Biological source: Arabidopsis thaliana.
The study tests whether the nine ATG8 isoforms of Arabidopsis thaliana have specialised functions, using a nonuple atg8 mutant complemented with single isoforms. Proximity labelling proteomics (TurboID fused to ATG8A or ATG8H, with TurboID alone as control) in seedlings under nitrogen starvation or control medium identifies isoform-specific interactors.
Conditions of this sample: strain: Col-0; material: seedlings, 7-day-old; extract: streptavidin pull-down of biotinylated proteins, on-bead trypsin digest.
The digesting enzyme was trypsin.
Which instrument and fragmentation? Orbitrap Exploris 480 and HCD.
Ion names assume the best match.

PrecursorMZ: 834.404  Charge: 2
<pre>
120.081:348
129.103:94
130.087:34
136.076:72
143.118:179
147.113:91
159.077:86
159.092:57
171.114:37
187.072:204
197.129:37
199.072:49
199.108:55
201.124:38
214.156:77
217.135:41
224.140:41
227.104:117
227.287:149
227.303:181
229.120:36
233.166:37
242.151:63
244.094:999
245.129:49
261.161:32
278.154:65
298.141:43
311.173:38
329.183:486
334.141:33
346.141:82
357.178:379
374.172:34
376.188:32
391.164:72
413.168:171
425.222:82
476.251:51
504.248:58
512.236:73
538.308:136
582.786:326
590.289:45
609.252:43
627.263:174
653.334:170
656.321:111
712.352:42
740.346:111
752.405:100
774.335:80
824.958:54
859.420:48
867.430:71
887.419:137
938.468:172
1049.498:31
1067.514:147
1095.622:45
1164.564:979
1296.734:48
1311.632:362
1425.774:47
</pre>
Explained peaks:
147.113	y1
278.154	y2
425.222	y3
538.308	y4
653.334	y5
752.405	y6
867.430	y7
938.468	y8
1067.514	y9
1164.564	y10
582.786	y10²⁺
1311.632	y11
656.321	y11²⁺
187.072	b2
244.094	b3
357.178	b4
504.248	b5
129.103	y1-H2O
130.087	y1-NH3
1049.498	y9-H2O
159.077	a2
329.183	a4
476.251	a5
143.118	int GI-CO
171.114	int GI
199.108	int PE-CO
201.124	int DL-CO
217.135	int FP-CO
227.104	int PE
229.120	int DL
233.166	int IF-CO
242.151	int AGI
245.129	int FP
261.161	int IF
298.141	int PEA
374.172	int FPE
376.188	int DLF
413.168	int PEAD
512.236	int PEADV
627.263	int PEADVD
120.081	imm F
Best hit: DAGIFPEADVDLFMK
Chance of being right: 99%
Mods: none; Chemical formula: C76H114N16O24S; Intensity explained: 81%; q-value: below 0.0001; Precursor neutral mass: 1666.793 Da; Order not fixed by the main ion series: D1-A2